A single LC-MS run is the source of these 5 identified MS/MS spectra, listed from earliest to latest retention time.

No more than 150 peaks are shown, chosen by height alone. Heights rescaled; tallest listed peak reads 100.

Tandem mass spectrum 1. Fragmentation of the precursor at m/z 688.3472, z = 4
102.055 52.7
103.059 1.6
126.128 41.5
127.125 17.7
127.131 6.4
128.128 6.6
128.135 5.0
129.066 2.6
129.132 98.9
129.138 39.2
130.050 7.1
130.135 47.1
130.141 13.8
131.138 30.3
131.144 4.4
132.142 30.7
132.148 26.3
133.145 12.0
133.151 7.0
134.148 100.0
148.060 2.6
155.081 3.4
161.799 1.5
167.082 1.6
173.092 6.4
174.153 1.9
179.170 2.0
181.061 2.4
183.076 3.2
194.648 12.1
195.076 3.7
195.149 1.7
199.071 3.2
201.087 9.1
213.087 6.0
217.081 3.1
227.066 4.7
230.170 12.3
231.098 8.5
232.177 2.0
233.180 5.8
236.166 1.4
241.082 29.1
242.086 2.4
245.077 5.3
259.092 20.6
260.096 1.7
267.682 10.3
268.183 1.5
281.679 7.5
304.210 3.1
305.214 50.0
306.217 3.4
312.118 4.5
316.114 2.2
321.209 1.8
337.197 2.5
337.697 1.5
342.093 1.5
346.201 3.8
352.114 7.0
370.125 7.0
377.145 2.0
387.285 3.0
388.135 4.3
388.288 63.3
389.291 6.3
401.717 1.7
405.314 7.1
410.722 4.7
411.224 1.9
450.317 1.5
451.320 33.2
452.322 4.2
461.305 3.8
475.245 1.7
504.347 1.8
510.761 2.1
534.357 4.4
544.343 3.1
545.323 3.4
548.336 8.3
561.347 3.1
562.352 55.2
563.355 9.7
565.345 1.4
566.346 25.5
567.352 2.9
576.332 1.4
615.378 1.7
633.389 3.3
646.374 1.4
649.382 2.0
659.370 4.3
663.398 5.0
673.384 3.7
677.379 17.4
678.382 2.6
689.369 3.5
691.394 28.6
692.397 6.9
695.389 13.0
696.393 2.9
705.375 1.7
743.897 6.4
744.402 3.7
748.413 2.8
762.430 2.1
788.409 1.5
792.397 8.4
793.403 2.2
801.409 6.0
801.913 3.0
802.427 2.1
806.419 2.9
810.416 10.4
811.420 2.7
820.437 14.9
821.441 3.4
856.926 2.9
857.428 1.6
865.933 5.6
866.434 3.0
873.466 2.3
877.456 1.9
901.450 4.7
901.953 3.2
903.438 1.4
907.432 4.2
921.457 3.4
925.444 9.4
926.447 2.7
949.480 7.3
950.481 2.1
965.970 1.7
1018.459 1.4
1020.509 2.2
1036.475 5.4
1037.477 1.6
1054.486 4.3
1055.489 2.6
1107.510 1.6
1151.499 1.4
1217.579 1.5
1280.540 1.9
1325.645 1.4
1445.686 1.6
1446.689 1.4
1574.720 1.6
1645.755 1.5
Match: K(+304.21)EEEEAEDK(+304.21)EDDEDK(+304.21)
Certainty: very likely, 90%
Alternatives: (+304.21)-KEEEEAEDK(+304.21)EDDEDK(+304.21) (long shot, 5%)
Bonds covered: 13 of 14
Source protein: Calreticulin (CALR, P27797)
Neutral mass: 2749.360 Da
Ion assignments for the first candidate: immonium E (102.055), immonium E M+1 (103.059), reporter (126.128), reporter (127.125), reporter (127.131), reporter (128.128), reporter (128.135), reporter (129.132), reporter (129.138), reporter (130.135), reporter (130.141), reporter (131.138), reporter (131.144), reporter (132.142), reporter (132.148), reporter (133.145), reporter (133.151), reporter (134.148), int. EA-CO (173.092), int. EA-H2O (183.076), int. EA (201.087), int. ED-CO (217.081), int. ED-H2O (227.066), int. EE-CO (231.098), int. EE-H2O (241.082), int. EE-H2O M+1 (242.086), int. ED (245.077), int. EE (259.092), int. EE M+1 (260.096), b2++ (281.679), whole tag (305.214), whole tag M+1 (306.217), int. AED (316.114), b3-H2O++ (337.197), b3-H2O++ M+1 (337.697), b3++ (346.201), int. EEE-H2O (370.125), int. EEE (388.135), b4-H2O++ (401.717), a1 (405.314), b4++ (410.722), b4++ M+1 (411.224), y1 (451.320), y1 M+1 (452.322), b5++ (475.245), b6++ (510.761), a2 (534.357), b2-H2O (544.343), b2-NH3 (545.323), y2-H2O (548.336), b2 (562.352), b2 M+1 (563.355), y2 (566.346), y2 M+1 (567.352), a3 (663.398), b3-H2O (673.384), y3-H2O (677.379), y3-H2O M+1 (678.382), b3 (691.394), b3 M+1 (692.397), y3 (695.389), y3 M+1 (696.393), y7++ (743.897), y7++ M+1 (744.402), int. AEDK(+304.21) (748.413), y8++ (801.409), y8++ M+1 (801.913), b4-H2O (802.427), int. EDK(+304.21)E (806.419), y4 (810.416), y4 M+1 (811.420), b4 (820.437), b4 M+1 (821.441), y9-H2O++ (856.926), y9-H2O++ M+1 (857.428), y9++ (865.933), y9++ M+1 (866.434), y10++ (901.450), y10++ M+1 (901.953), y5-H2O (907.432), y5 (925.444), y5 M+1 (926.447), b5 (949.480), b5 M+1 (950.481), y11++ (965.970), b6 (1020.509), y6-H2O (1036.475), y6-H2O M+1 (1037.477), y6 (1054.486), y6 M+1 (1055.489)

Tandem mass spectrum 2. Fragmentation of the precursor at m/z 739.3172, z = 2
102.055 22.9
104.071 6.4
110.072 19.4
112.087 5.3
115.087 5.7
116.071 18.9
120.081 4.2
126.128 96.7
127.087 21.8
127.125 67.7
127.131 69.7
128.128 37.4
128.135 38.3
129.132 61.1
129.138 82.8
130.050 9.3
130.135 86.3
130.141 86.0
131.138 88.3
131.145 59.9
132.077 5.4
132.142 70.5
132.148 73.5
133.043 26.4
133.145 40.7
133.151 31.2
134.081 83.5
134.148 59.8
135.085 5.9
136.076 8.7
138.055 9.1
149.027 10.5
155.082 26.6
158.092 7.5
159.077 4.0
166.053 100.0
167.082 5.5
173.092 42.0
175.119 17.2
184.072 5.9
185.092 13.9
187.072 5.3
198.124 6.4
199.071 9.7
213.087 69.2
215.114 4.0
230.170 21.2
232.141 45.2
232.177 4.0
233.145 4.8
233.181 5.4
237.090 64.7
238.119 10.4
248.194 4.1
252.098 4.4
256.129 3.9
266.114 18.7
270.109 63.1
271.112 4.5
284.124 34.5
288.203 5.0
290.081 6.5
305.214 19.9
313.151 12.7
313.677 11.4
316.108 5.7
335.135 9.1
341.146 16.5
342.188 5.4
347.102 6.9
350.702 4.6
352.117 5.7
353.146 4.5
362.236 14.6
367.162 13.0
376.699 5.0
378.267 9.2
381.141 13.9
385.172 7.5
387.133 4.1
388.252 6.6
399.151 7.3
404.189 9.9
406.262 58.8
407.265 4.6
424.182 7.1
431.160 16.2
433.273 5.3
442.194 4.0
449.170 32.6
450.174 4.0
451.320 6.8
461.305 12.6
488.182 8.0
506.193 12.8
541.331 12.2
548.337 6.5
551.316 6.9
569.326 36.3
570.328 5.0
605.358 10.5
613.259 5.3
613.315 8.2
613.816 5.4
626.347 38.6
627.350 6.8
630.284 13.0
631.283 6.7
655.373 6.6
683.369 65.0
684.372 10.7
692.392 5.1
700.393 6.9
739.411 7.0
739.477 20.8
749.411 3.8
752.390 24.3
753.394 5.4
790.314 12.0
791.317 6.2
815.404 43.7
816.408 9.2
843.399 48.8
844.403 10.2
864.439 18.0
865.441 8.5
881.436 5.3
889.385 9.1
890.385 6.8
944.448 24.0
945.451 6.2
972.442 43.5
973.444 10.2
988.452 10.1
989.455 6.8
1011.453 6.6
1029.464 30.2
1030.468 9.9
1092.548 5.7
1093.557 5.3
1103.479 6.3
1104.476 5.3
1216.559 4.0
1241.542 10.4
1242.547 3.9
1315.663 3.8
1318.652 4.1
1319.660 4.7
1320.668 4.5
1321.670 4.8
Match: (+304.21)-TYGGC(+57.02)EGPDAM(+15.99)
Certainty: near certain, 99%
Bonds covered: 10 of 10
Source protein: Elongin-C (ELOC, Q15369)
Neutral mass: 1476.620 Da
Termini: one end was not made by the enzyme
Ion assignments: immonium E (102.055), reporter (126.128), reporter (127.125), reporter (127.131), reporter (128.128), reporter (128.135), reporter (129.132), reporter (129.138), reporter (130.135), reporter (130.141), reporter (131.138), reporter (131.145), reporter (132.142), reporter (132.148), immonium C(cam) (133.043), reporter (133.145), reporter (133.151), reporter (134.148), immonium Y (136.076), y1 (166.053), y2-CH4SO (173.092), y2 (237.090), int. EGP-H2O (266.114), int. GPD (270.109), int. GPD M+1 (271.112), int. EGP (284.124), whole tag (305.214), int. GPDA (341.146), int. GC(+57.02)E (347.102), y3 (352.117), a1 (378.267), y4-CH4SO (385.172), int. EGPD (399.151), b1 (406.262), b1 M+1 (407.265), y4-H2O (431.160), y5-CH4SO (442.194), y4 (449.170), y4 M+1 (450.174), y5-H2O (488.182), y5 (506.193), a2 (541.331), b2-H2O (551.316), b2 (569.326), b2 M+1 (570.328), b3 (626.347), b3 M+1 (627.350), a4 (655.373), b4 (683.369), b4 M+1 (684.372), a5 (815.404), a5 M+1 (816.408), b5 (843.399), b5 M+1 (844.403), a6 (944.448), a6 M+1 (945.451), b6 (972.442), b6 M+1 (973.444), b7-H2O (1011.453), b7 (1029.464), b7 M+1 (1030.468), b9 (1241.542), b9 M+1 (1242.547)

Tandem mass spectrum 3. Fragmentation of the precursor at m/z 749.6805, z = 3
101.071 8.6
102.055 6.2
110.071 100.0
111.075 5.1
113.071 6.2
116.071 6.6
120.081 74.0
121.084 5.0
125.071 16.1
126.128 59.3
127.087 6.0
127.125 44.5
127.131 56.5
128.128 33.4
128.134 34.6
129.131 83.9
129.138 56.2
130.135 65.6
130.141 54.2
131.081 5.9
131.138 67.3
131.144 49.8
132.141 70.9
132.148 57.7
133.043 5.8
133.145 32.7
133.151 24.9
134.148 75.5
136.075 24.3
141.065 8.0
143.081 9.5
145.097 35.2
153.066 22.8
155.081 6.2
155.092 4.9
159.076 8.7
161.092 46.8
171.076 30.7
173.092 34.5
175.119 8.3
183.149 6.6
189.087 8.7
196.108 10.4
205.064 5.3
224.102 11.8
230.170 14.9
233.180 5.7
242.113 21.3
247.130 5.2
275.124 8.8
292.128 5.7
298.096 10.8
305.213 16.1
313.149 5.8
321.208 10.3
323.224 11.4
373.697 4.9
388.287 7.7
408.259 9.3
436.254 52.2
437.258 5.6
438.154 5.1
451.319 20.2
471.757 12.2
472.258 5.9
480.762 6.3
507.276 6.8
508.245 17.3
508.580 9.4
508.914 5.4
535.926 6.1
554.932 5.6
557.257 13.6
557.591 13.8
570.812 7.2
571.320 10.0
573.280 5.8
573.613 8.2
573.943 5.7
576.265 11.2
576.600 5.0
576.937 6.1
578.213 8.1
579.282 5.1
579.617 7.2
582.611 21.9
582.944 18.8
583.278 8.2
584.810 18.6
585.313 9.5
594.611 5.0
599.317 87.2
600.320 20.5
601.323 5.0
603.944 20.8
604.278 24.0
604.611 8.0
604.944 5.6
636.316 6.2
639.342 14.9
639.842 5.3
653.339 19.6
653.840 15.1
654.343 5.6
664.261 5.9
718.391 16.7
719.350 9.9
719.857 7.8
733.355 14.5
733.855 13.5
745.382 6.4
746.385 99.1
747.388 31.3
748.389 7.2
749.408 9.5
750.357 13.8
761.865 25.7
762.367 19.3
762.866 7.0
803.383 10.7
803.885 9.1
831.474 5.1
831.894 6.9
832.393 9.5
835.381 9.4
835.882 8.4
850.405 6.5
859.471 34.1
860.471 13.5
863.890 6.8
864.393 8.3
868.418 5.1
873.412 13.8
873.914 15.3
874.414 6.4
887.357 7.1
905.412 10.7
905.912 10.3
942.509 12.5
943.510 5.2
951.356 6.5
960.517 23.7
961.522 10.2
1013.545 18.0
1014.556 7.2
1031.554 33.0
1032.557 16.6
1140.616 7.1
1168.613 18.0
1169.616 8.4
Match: (+304.21)-MYFLTAHHC(+57.02)GM(+15.99)GTASTAA
Certainty: near certain, 99%
Bonds covered: 13 of 17
Source protein: Protease 1 (P15636)
Neutral mass: 2246.020 Da
Termini: one end was not made by the enzyme
Ion assignments: immonium H (110.071), immonium H M+1 (111.075), immonium F (120.081), immonium F M+1 (121.084), reporter (126.128), reporter (127.125), reporter (127.131), reporter (128.128), reporter (128.134), reporter (129.131), reporter (129.138), reporter (130.135), reporter (130.141), int. GT-CO (131.081), reporter (131.138), reporter (131.144), reporter (132.141), reporter (132.148), immonium C(cam) (133.043), reporter (133.145), reporter (133.151), reporter (134.148), immonium Y (136.075), int. GT-H2O (141.065), y2-H2O (143.081), int. TA-CO (145.097), int. TA-H2O (155.081), int. GT (159.076), y2 (161.092), int. ST-H2O (171.076), int. TA (173.092), int. ST (189.087), int. GM(+15.99) (205.064), int. HH-CO (247.130), int. HH (275.124), int. HC(+57.02) (298.096), whole tag (305.213), a1 (408.259), b1 (436.254), b1 M+1 (437.258), a2 (571.320), b7++ (584.810), b7++ M+1 (585.313), b2 (599.317), b2 M+1 (600.320), b2 M+2 (601.323), b8++ (653.339), b8++ M+1 (653.840), b8++ M+2 (654.343), a3 (718.391), b9++ (733.355), b9++ M+1 (733.855), b3 (746.385), b3 M+1 (747.388), b3 M+2 (748.389), b10++ (761.865), b10++ M+1 (762.367), b10++ M+2 (762.866), a4 (831.474), b11++ (835.381), b11++ M+1 (835.882), b4 (859.471), b4 M+1 (860.471), b12++ (863.890), b12++ M+1 (864.393), b13-H2O++ (905.412), b13-H2O++ M+1 (905.912), b5-H2O (942.509), b5-H2O M+1 (943.510), b5 (960.517), b5 M+1 (961.522), b6-H2O (1013.545), b6-H2O M+1 (1014.556), b6 (1031.554), b6 M+1 (1032.557), a7 (1140.616), b7 (1168.613), b7 M+1 (1169.616)

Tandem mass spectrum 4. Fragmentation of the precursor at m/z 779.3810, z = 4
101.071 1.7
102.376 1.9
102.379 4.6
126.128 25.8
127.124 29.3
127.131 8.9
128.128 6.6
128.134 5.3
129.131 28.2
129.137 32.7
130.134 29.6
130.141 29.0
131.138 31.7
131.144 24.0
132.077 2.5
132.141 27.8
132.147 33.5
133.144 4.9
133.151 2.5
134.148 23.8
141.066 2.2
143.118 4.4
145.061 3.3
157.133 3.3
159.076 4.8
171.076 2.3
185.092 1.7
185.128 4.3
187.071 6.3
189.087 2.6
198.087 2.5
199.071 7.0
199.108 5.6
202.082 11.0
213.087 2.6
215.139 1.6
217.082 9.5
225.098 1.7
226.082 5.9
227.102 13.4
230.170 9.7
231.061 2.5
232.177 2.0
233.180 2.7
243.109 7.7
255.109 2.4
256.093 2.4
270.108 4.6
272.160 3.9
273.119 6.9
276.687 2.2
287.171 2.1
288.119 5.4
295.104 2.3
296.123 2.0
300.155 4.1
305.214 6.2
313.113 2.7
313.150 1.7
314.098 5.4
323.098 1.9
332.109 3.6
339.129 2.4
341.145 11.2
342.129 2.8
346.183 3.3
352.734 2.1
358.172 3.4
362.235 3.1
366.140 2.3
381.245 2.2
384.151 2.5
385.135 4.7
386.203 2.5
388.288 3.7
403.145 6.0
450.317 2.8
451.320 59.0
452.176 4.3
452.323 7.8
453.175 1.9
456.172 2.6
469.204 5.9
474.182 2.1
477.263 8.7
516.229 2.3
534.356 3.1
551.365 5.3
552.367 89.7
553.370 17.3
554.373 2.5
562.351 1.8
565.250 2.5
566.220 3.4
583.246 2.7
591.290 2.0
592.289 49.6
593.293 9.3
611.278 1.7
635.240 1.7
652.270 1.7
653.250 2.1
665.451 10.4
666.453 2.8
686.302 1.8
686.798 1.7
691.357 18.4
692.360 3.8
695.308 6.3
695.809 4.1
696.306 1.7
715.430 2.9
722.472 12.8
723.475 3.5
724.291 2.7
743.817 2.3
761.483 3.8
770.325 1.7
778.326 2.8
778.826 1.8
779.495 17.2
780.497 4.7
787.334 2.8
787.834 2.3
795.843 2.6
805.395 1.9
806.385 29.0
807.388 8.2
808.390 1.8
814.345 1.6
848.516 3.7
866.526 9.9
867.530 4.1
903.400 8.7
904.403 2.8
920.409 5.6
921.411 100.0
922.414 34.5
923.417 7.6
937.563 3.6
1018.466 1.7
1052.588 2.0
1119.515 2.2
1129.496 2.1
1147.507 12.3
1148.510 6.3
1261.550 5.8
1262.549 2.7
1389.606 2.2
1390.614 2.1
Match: (+304.21)-GDDVDDPENQNSALADTDASGGLTK(+304.21) picked at isotope +1
Certainty: near certain, 99%
Bonds covered: 17 of 24
Source protein: A-kinase anchor protein 12 (AKAP12, Q02952)
Neutral mass: 3113.495 Da (M+1 peak)
Ion assignments: immonium Q (101.071), reporter (126.128), reporter (127.124), reporter (127.131), reporter (128.128), reporter (128.134), reporter (129.131), reporter (129.137), reporter (130.134), reporter (130.141), reporter (131.138), reporter (131.144), reporter (132.141), reporter (132.147), reporter (133.144), reporter (133.151), reporter (134.148), int. SA-H2O (141.066), int. SG (145.061), int. AL-CO (157.133), int. SA (159.076), int. DP-CO (185.092), int. AL (185.128), int. AD (187.071), int. DT-CO (189.087), int. DT-H2O (199.071), int. PE-CO (199.108), int. NS (202.082), int. DP (213.087), int. LT (215.139), int. DT (217.082), int. PE (227.102), int. DD (231.061), int. NQ (243.109), int. NSA-H2O (255.109), int. ADT-H2O (270.108), int. SAL (272.160), int. NSA (273.119), y2++ (276.687), int. ADT (288.119), int. LAD (300.155), whole tag (305.214), int. DTD-H2O (314.098), int. DTD (332.109), int. PEN (341.145), int. DPE (342.129), y4-H2O++ (352.734), b1 (362.235), y5-H2O++ (381.245), int. NSAL (386.203), int. ADTD (403.145), y1 (451.320), y1 M+1 (452.323), int. DPEN (456.172), int. PENQ (469.204), b2 (477.263), y2-H2O (534.356), y2 (552.367), y2 M+1 (553.370), y2 M+2 (554.373), int. PENQN (583.246), b3 (592.289), b3 M+1 (593.293), y3 (665.451), y3 M+1 (666.453), b4 (691.357), b4 M+1 (692.360), y4 (722.472), y4 M+1 (723.475), y5-H2O (761.483), b5 (806.385), b5 M+1 (807.388), b5 M+2 (808.390), y6-H2O (848.516), y6 (866.526), y6 M+1 (867.530), b6-H2O (903.400), b6-H2O M+1 (904.403), b6 (921.411), b6 M+1 (922.414), b6 M+2 (923.417), y7 (937.563), b7 (1018.466), y8 (1052.588), a8 (1119.515), b8-H2O (1129.496), b8 (1147.507), b8 M+1 (1148.510), b9 (1261.550), b9 M+1 (1262.549), b10 (1389.606), b10 M+1 (1390.614)

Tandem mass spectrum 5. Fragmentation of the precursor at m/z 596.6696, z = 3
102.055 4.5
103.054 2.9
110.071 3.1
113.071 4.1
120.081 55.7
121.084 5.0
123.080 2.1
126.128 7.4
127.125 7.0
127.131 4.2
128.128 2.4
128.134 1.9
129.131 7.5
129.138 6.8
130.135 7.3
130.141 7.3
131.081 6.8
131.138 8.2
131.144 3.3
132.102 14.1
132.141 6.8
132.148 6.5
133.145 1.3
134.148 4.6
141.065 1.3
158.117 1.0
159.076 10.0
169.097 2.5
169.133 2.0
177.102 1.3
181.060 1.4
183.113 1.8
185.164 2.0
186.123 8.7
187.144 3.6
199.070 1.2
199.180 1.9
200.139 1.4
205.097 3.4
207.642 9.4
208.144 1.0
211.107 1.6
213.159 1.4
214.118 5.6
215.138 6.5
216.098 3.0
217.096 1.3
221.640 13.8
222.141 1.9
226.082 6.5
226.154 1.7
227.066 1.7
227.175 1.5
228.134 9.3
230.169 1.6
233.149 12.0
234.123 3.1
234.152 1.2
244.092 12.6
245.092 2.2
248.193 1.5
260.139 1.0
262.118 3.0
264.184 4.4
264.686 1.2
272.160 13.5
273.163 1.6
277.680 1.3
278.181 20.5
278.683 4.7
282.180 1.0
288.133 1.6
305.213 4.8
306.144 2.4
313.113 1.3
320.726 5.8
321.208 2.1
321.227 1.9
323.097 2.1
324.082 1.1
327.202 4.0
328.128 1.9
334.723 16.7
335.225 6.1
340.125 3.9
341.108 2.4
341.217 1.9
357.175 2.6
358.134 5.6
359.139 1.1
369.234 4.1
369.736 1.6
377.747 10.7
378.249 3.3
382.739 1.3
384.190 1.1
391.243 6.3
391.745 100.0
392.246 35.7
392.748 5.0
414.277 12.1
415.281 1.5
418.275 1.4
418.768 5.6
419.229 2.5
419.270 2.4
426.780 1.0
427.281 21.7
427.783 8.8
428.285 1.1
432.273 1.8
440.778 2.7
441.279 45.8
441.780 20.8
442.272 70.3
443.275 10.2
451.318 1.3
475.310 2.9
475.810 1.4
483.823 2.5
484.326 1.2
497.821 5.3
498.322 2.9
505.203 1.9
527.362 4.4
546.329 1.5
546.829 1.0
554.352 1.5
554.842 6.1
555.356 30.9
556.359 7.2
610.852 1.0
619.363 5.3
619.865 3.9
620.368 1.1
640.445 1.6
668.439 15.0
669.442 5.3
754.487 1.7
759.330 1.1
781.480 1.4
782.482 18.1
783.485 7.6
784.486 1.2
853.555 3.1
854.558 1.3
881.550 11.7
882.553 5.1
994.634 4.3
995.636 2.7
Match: (+304.21)-HLLNVINENFGTL
Certainty: near certain, 99%
Bonds covered: 9 of 12
Source protein: Methionine aminopeptidase 2 (METAP2, P50579)
Neutral mass: 1786.987 Da
Termini: one end was not made by the enzyme
Ion assignments: immonium E (102.055), immonium H (110.071), immonium F (120.081), immonium F M+1 (121.084), reporter (126.128), reporter (127.125), reporter (127.131), reporter (128.128), reporter (128.134), reporter (129.131), reporter (129.138), reporter (130.135), reporter (130.141), int. GT-CO (131.081), reporter (131.138), reporter (131.144), reporter (132.141), reporter (132.148), reporter (133.145), reporter (134.148), int. GT-H2O (141.065), int. GT (159.076), int. FG-CO (177.102), int. VI-CO (185.164), int. NV-CO (186.123), int. LL-CO (199.180), int. LN-CO (200.139), int. FG (205.097), int. VI (213.159), int. NV (214.118), y2-H2O (215.138), int. NE-CO (216.098), b1++ (221.640), b1++ M+1 (222.141), int. NE-H2O (226.082), int. LL (227.175), int. LN (228.134), y2 (233.149), int. NF-CO (234.123), y2 M+1 (234.152), int. NE (244.092), int. NF (262.118), y3-H2O (272.160), y3-H2O M+1 (273.163), b2++ (278.181), b2++ M+1 (278.683), int. FGT-H2O (288.133), whole tag (305.213), int. FGT (306.144), int. LNV (327.202), b3++ (334.723), b3++ M+1 (335.225), int. NEN-H2O (340.125), int. LLN (341.217), int. INE (357.175), int. NEN (358.134), int. NEN M+1 (359.139), b4-H2O++ (382.739), b4++ (391.745), b4++ M+1 (392.246), b4++ M+2 (392.748), a1 (414.277), a1 M+1 (415.281), y4-H2O (419.229), b5-H2O++ (432.273), b5++ (441.279), b5++ M+1 (441.780), b1 (442.272), b1 M+1 (443.275), b6++ (497.821), b6++ M+1 (498.322), int. NENF (505.203), a2 (527.362), b7-NH3++ (546.329), b7-NH3++ M+1 (546.829), b7++ (554.842), b2 (555.356), b2 M+1 (556.359), b8-NH3++ (610.852), b8++ (619.363), b8++ M+1 (619.865), b8++ M+2 (620.368), a3 (640.445), b3 (668.439), b3 M+1 (669.442), a4 (754.487), b4 (782.482), b4 M+1 (783.485), b4 M+2 (784.486), a5 (853.555), a5 M+1 (854.558), b5 (881.550), b5 M+1 (882.553), b6 (994.634), b6 M+1 (995.636)

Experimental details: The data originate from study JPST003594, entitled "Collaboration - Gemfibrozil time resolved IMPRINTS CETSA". Organism(s): Homo sapiens. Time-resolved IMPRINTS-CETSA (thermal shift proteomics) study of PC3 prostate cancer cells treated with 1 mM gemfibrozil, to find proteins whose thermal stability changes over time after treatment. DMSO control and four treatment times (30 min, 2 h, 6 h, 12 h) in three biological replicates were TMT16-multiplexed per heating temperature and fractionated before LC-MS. Sample conditions: strain: PC3; fraction: 18. Digestion enzyme: trypsin. Spectra from Q Exactive, fragmentation method HCD.